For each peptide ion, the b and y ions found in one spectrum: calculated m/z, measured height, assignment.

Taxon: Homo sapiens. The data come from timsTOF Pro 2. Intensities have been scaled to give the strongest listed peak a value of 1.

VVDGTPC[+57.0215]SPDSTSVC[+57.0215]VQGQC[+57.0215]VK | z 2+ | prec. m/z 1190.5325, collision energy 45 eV
-----
	m/z 406.212, intensità 0.241 <y3>
	m/z 472.240, intensità 0.556 <b5>
	m/z 534.270, intensità 0.926 <y4>
	m/z 591.292, intensità 0.185 <y5>
	m/z 719.350, intensità 0.815 <y6>
	m/z 729.324, intensità 0.481 <b7>
	m/z 818.419, intensità 0.481 <y7>
	m/z 978.450, intensità 0.463 <y8>
	m/z 1077.518, intensità 1.000 <y9>
	m/z 1115.467, intensità 0.185 <b11>
	m/z 1164.550, intensità 0.833 <y10>
	m/z 1564.709, intensità 0.241 <y14>
	m/z 1651.741, intensità 0.759 <y15>
-----

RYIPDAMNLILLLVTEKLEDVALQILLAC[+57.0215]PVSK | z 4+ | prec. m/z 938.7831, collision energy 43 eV
-----
	m/z 430.266, intensità 0.567 <y4>
	m/z 481.232, intensità 0.450 <b8^2>
	m/z 537.774, intensità 0.541 <b9^2>
	m/z 590.297, intensità 1.000 <y5>
	m/z 594.316, intensità 0.685 <b10^2>
	m/z 650.858, intensità 0.613 <b11^2>
	m/z 661.334, intensità 0.387 <y6>
	m/z 763.942, intensità 0.090 <b13^2>
	m/z 774.418, intensità 0.567 <y7>
	m/z 864.000, intensità 0.090 <b15^2>
	m/z 887.502, intensità 0.532 <y8>
	m/z 992.569, intensità 0.234 <b17^2>
	m/z 1000.586, intensità 0.252 <y9>
	m/z 1049.111, intensità 0.432 <b18^2>
	m/z 1128.645, intensità 0.378 <y10>
	m/z 1170.166, intensità 0.090 <y21^2>
	m/z 1171.145, intensità 0.396 <b20^2>
	m/z 1187.624, intensità 0.432 <b10>
	m/z 1256.198, intensità 0.099 <b22^2>
	m/z 1312.740, intensità 0.207 <b23^2>
	m/z 1413.792, intensità 0.090 <b12>
	m/z 1625.945, intensità 0.207 <b14>
-----

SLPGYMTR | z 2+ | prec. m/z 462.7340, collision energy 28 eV
-----
	m/z 276.167, intensità 0.126 <y2>
	m/z 407.207, intensità 0.295 <y3>
	m/z 570.270, intensità 0.182 <y4>
	m/z 627.292, intensità 0.604 <y5>
	m/z 724.345, intensità 1.000 <y6>
-----

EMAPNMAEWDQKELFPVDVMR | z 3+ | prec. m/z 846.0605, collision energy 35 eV
-----
	m/z 261.090, intensità 0.128 <b2>
	m/z 306.159, intensità 0.295 <y2>
	m/z 332.127, intensità 0.590 <b3>
	m/z 358.692, intensità 0.961 <y6^2>
	m/z 405.228, intensità 0.526 <y3>
	m/z 432.226, intensità 0.282 <y7^2>
	m/z 520.255, intensità 0.141 <y4>
	m/z 543.223, intensità 0.590 <b5>
	m/z 619.323, intensità 0.128 <y5>
	m/z 716.376, intensità 0.897 <y6>
	m/z 738.879, intensità 0.385 <y12^2>
	m/z 831.919, intensità 0.282 <y13^2>
	m/z 863.444, intensità 0.346 <y7>
	m/z 896.440, intensità 1.000 <y14^2>
	m/z 931.959, intensità 0.654 <y15^2>
	m/z 976.528, intensità 0.308 <y8>
	m/z 1054.501, intensità 0.500 <y17^2>
	m/z 1103.027, intensità 0.820 <y18^2>
	m/z 1105.571, intensità 0.692 <y9>
	m/z 1138.546, intensità 0.782 <y19^2>
	m/z 1673.730, intensità 0.128 <b14>
-----

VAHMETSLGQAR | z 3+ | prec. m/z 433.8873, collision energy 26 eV
-----
	m/z 246.156, intensità 0.120 <y2>
	m/z 308.172, intensità 0.289 <b3>
	m/z 374.215, intensità 0.202 <y3>
	m/z 431.225, intensità 0.240 <y8^2>
	m/z 431.236, intensità 1.000 <y4>
	m/z 439.212, intensità 0.255 <b4>
	m/z 544.320, intensità 0.221 <y5>
	m/z 568.255, intensità 0.130 <b5>
	m/z 631.352, intensità 0.048 <y6>
	m/z 669.302, intensità 0.226 <b6>
	m/z 732.400, intensità 0.130 <y7>
	m/z 756.334, intensità 0.149 <b7>
	m/z 926.440, intensità 0.048 <b9>
-----

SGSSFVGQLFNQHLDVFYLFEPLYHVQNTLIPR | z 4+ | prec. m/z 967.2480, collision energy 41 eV
-----
	m/z 232.093, intensità 0.389 <b3>
	m/z 272.172, intensità 1.000 <y2>
	m/z 385.256, intensità 0.444 <y3>
	m/z 466.193, intensità 0.694 <b5>
	m/z 498.340, intensità 0.278 <y4>
	m/z 539.312, intensità 0.319 <y9^2>
	m/z 565.262, intensità 0.819 <b6>
	m/z 599.388, intensità 0.139 <y5>
	m/z 620.844, intensità 0.417 <y10^2>
	m/z 622.283, intensità 0.139 <b7>
	m/z 695.331, intensità 0.403 <b13^2>
	m/z 725.912, intensità 0.792 <y12^2>
	m/z 750.342, intensità 0.139 <b8>
	m/z 790.433, intensità 0.833 <y13^2>
	m/z 809.386, intensità 0.181 <b15^2>
	m/z 841.489, intensità 0.667 <y7>
	m/z 858.921, intensità 0.722 <b16^2>
	m/z 863.426, intensità 0.931 <b9>
	m/z 863.967, intensità 0.319 <y14^2>
	m/z 920.509, intensità 0.181 <y15^2>
	m/z 940.557, intensità 0.403 <y8>
	m/z 1002.041, intensità 0.597 <y16^2>
	m/z 1013.987, intensità 0.347 <b18^2>
	m/z 1070.529, intensità 0.139 <b19^2>
	m/z 1075.575, intensità 0.319 <y17^2>
	m/z 1077.616, intensità 0.139 <y9>
	m/z 1125.109, intensità 0.361 <y18^2>
	m/z 1144.063, intensità 0.153 <b20^2>
	m/z 1182.623, intensità 0.139 <y19^2>
	m/z 1239.165, intensità 0.139 <y20^2>
	m/z 1240.680, intensità 0.153 <y10>
	m/z 1252.596, intensità 0.347 <b12>
	m/z 1307.694, intensità 0.375 <y21^2>
	m/z 1450.817, intensità 0.306 <y12>
-----

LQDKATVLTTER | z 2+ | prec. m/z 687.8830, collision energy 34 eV
-----
	m/z 242.150, intensità 0.670 <b2>
	m/z 304.162, intensità 0.100 <y2>
	m/z 357.177, intensità 0.440 <b3>
	m/z 485.272, intensità 0.520 <b4>
	m/z 506.257, intensità 0.260 <y4>
	m/z 556.309, intensità 0.130 <b5>
	m/z 619.341, intensità 1.000 <y5>
	m/z 657.357, intensità 0.100 <b6>
	m/z 718.409, intensità 0.500 <y6>
	m/z 819.457, intensità 0.870 <y7>
	m/z 890.494, intensità 0.510 <y8>
	m/z 1018.589, intensità 0.560 <y9>
	m/z 1133.616, intensità 0.910 <y10>
-----

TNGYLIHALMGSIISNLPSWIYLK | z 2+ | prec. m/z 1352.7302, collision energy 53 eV
-----
	m/z 423.260, intensità 0.789 <y3>
	m/z 549.267, intensità 0.519 <b5>
	m/z 799.410, intensità 0.231 <b7>
	m/z 906.508, intensità 0.519 <y7>
	m/z 1220.667, intensità 0.692 <y10>
	m/z 1333.751, intensità 1.000 <y11>
	m/z 1484.793, intensità 0.423 <b14>
	m/z 1590.889, intensità 0.673 <y14>
-----

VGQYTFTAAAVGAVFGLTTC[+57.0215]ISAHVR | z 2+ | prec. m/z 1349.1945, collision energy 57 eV
-----
	m/z 569.315, intensità 1.000 <y5>
	m/z 696.335, intensità 0.396 <b6>
	m/z 868.420, intensità 0.260 <b8>
	m/z 943.478, intensità 0.115 <y8>
	m/z 1010.494, intensità 0.281 <b10>
	m/z 1214.631, intensità 0.427 <y11>
	m/z 1483.758, intensità 0.312 <b15>
	m/z 1531.805, intensità 0.115 <y14>
	m/z 1588.826, intensità 0.333 <y15>
-----

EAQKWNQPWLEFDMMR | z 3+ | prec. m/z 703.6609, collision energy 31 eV
-----
	m/z 306.159, intensità 0.576 <y2>
	m/z 329.146, intensità 0.237 <b3>
	m/z 437.200, intensità 0.568 <y3>
	m/z 443.214, intensità 0.500 <b7^2>
	m/z 457.241, intensità 0.195 <b4>
	m/z 471.215, intensità 0.466 <y7^2>
	m/z 491.741, intensità 0.949 <b8^2>
	m/z 552.227, intensità 0.085 <y4>
	m/z 584.780, intensità 0.441 <b9^2>
	m/z 612.781, intensità 0.763 <y9^2>
	m/z 641.322, intensità 0.322 <b10^2>
	m/z 643.320, intensità 0.559 <b5>
	m/z 699.295, intensità 1.000 <y5>
	m/z 757.363, intensità 0.568 <b6>
	m/z 828.338, intensità 0.458 <y6>
	m/z 885.421, intensità 0.373 <b7>
	m/z 890.919, intensità 0.102 <y13^2>
	m/z 941.422, intensità 0.297 <y7>
	m/z 954.948, intensità 0.195 <y14^2>
	m/z 1127.501, intensità 0.398 <y8>
	m/z 1168.553, intensità 0.407 <b9>
	m/z 1224.554, intensità 0.347 <y9>
	m/z 1466.656, intensità 0.220 <y11>
-----

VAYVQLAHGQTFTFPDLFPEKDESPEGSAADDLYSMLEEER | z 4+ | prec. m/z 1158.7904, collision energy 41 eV
-----
	m/z 304.162, intensità 0.841 <y2>
	m/z 433.204, intensità 0.146 <y3>
	m/z 528.737, intensità 0.354 <y8^2>
	m/z 562.247, intensità 0.598 <y4>
	m/z 584.809, intensità 0.976 <b11^2>
	m/z 675.331, intensità 0.683 <y5>
	m/z 708.867, intensità 0.732 <b13^2>
	m/z 745.424, intensità 0.524 <b7>
	m/z 806.371, intensità 0.573 <y6>
	m/z 882.483, intensità 0.256 <b8>
	m/z 893.403, intensità 0.232 <y7>
	m/z 1018.517, intensità 0.122 <b18^2>
	m/z 1056.467, intensità 0.159 <y8>
	m/z 1067.044, intensità 0.159 <b19^2>
	m/z 1067.563, intensità 0.122 <b10>
	m/z 1169.551, intensità 0.488 <y9>
	m/z 1315.679, intensità 1.000 <b12>
	m/z 1361.163, intensità 0.549 <b24^2>
	m/z 1399.605, intensità 0.512 <y11>
	m/z 1416.727, intensità 0.549 <b13>
	m/z 1470.642, intensità 0.122 <y12>
	m/z 1502.722, intensità 0.659 <b27^2>
	m/z 1535.180, intensità 0.293 <y27^2>
-----